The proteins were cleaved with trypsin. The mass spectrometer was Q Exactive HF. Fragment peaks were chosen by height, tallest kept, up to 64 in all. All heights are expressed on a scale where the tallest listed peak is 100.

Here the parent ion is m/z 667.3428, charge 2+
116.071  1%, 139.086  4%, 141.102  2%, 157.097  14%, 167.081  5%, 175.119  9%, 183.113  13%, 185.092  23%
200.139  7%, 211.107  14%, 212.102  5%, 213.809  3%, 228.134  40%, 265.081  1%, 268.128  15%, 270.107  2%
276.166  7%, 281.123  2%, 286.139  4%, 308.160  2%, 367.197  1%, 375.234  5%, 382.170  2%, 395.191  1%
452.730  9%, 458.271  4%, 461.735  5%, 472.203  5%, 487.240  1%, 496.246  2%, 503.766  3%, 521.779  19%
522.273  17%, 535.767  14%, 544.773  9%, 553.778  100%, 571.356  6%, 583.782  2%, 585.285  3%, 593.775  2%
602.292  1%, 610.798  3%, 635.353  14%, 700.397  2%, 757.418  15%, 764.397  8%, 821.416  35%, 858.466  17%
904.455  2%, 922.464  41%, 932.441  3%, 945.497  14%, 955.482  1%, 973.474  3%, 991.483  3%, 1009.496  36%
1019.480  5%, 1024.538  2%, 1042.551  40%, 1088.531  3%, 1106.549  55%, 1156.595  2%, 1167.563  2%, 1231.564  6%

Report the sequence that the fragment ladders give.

Since the precursor at m/z 667.3428 has charge 2+, its neutral mass is 1332.671 Da.

y series, C-terminal residue first, counted from water plus a proton (19.018):
y1 175.119: +156.101 = R
y2 276.166: +101.047 = T
y3 375.234: +99.068 = V
y4 522.273: +147.039 = M(+15.99)
y5 635.353: +113.080 = L/I
y6 764.397: +129.044 = E
y7 821.416: +57.019 = G
y8 922.464: +101.048 = T
y9 1009.496: +87.032 = S
y10 1106.549: +97.053 = P
Delta (MH+ - last y): 227.13 = a gap (could be A + R, or L/I + N, or Q + V, in either order)

That gives (227.13 Da)PSTGELM[+15.9949]VTR; these steps do not settle the rest. I and L are not distinguished.

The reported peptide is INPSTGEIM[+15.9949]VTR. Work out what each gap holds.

IN weighs 227.127, for the gap of 227.13.
The whole peptide comes to 1332.671 Da, against 1332.671 measured.

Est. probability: 99%
Fragment assignments: 175.119 [y1], 276.166 [y2], 375.234 [y3], 522.273 [y4], 635.353 [y5], 764.397 [y6], 821.416 [y7], 922.464 [y8], 461.735 [y8^2+], 1009.496 [y9], 1106.549 [y10], 553.778 [y10^2+], 610.798 [y11^2+], 228.134 [b2], 458.271 [y4-CH4SO], 571.356 [y5-CH4SO], 700.397 [y6-CH4SO], 757.418 [y7-CH4SO], 858.466 [y8-CH4SO], 904.455 [y8-H2O], 452.730 [y8-H2O^2+], 945.497 [y9-CH4SO], 991.483 [y9-H2O], 1042.551 [y10-CH4SO], 1088.531 [y10-H2O], 521.779 [y10-CH4SO^2+], 544.773 [y10-H2O^2+], 1156.595 [y11-CH4SO], 602.292 [y11-NH3^2+], 211.107 [b2-NH3], 308.160 [b3-NH3], 395.191 [b4-NH3], 200.139 [a2], 157.097 [int(PS-CO)], 167.081 [int(PS-H2O)], 185.092 [int(PS)], 212.102 [int(NP)], 268.128 [int(PST-H2O)], 286.139 [int(PST)], 472.203 [int(PSTGE)], 585.285 [int(PSTGEI)]